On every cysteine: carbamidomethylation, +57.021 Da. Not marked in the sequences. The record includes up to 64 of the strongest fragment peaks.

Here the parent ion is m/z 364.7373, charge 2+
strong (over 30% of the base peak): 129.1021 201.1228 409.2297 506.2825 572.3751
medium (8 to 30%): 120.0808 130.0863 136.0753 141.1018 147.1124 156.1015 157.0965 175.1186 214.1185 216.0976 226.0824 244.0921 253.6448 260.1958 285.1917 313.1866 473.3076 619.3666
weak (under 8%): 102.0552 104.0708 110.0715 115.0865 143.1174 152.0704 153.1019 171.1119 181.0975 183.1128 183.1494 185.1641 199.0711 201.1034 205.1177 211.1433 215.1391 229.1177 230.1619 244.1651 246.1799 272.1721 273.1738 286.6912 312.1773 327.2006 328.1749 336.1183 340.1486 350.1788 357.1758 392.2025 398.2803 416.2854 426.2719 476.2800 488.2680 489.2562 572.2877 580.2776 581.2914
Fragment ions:
y1 +K	147.1124
y2 +I	260.1958
y4 +GV	416.2854
y5 +G	473.3076
y6 +V	572.3751
y6(2+)	286.6912
b2 +GV	157.0965
b4 +VG	313.1866
y1-17	130.0863
a2	129.1021
a4	285.1917
internal VGG	214.1185
internal GGVI	327.2006
Best hit: GVVGGVIK
Conf.: 95%
Other contenders: none
PTMs: none
Calculated mass: 727.4592 Da
Precursor error: +1.1 ppm
Bonds covered: 5 of 7
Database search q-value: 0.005
Source protein: V-SNARE coiled-coil homology domain-containing protein (AXG93_4776s1060, A0A176VS82)
Measured neutral mass: 727.460 Da
Residues the ladder does not order: G1-V2, G5-V6

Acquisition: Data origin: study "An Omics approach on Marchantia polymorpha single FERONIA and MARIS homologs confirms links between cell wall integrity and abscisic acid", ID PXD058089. Organism: Marchantia polymorpha. The sample: run type: fraction series; material: thallus with rhizoids; pooled conditions: Tak-1, Tak-2, Mpfer-1, Mpmri-1; extract: strong cation exchange fractionation; fraction: SCX fraction 6. Digest: trypsin. Acquisition details: instrument Q Exactive Plus, fragmentation HCD.